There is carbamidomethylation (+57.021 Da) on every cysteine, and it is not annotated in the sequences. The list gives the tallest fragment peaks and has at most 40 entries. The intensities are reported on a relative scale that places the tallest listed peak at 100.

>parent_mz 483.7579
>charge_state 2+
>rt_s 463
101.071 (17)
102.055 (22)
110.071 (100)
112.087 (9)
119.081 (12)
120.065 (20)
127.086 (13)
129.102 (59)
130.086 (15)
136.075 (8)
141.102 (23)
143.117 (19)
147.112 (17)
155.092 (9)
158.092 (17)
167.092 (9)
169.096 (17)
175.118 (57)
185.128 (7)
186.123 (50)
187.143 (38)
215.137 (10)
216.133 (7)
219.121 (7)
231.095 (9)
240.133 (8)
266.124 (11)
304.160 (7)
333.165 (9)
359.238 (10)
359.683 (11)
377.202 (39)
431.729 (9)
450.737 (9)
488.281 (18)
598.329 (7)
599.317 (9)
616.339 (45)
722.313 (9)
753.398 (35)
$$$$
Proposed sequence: NVHQEALR, probability 99%
Modified residues: none; Chemical formula: C40H67N15O13; Calculated monoisotopic mass: 965.5043 Da; Explained intensity: 57%; Bonds covered: 5 of 7; Measured neutral mass: 965.501 Da; Residues the ladder does not order: N1-V2, A6-L7
Peak labels: Q immonium = 101.071, E immonium = 102.055, H immonium = 110.071, R-NH3 immonium = 112.087, y1-NH3 = 158.092, y1 = 175.118, int AL = 185.128, a2 = 186.123, int HQ = 266.124, b3-H2O = 333.165, y3 = 359.238, y6^2+ = 377.202, y4 = 488.281, y5-H2O = 598.329, y5-NH3 = 599.317, y5 = 616.339, y6 = 753.398

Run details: Proteins were cut into peptides with trypsin. The spectra come from Q Exactive HF, and fragmentation was by HCD.